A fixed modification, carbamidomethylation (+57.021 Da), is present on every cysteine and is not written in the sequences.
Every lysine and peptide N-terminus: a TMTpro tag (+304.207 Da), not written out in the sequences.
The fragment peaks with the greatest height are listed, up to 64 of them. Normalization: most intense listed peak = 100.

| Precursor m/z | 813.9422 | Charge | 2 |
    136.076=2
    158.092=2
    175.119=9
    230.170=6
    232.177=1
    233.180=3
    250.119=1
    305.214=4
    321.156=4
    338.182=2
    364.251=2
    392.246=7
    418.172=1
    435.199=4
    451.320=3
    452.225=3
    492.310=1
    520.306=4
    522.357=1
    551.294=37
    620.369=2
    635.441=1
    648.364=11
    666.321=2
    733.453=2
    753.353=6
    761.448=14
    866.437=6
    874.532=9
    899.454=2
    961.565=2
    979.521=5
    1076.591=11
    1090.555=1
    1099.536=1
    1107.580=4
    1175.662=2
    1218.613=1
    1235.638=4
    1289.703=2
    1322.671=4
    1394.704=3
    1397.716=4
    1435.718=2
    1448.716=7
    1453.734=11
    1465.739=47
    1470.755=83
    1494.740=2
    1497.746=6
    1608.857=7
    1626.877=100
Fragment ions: 136.076 = Y immonium, 158.092 = y1-NH3, 175.119 = y1, 305.214 = cleaved tag, 321.156 = y2-NH3, 338.182 = y2, 364.251 = a1, 392.246 = b1, 435.199 = y3-NH3, 452.225 = y3, 492.310 = a2, 520.306 = b2, 551.294 = y4, 620.369 = a3, 648.364 = b3, 666.321 = y5, 733.453 = a4, 753.353 = y6, 761.448 = b4, 866.437 = y7, 874.532 = b5, 961.565 = b6, 979.521 = y8, 1076.591 = b7, 1090.555 = y9-NH3, 1107.580 = y9, 1175.662 = b8, 1218.613 = y10-NH3, 1235.638 = y10, 1289.703 = b9, 1626.877 = precursor
Best match: SQQLISDVNYR
Probability: 99%
Modifications: only the fixed ones; Formula: C64[13C]7H116N18[15N]2O23; Intensity explained: 57%; Bonds covered: 10 of 10; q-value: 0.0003; Source protein: Nebulin-related-anchoring protein (NRAP, A0A9F2R2M4); Position in protein: 1025-1035; Taxon: Python bivittatus; Neutral mass: 1625.870 Da; Residues whose order the peaks leave open: none

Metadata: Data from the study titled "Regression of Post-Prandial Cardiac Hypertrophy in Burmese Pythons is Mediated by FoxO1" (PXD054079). The sample comes from Python bivittatus. Sample details: material: heart ventricle tissue; mixed: pooled feeding timepoints (TMT multiplex). Proteolysis: trypsin. The mass spectrometer was Q Exactive HF-X. Peaks come from MaxQuant's processed lists, in which most multiply charged fragments are given as 1+.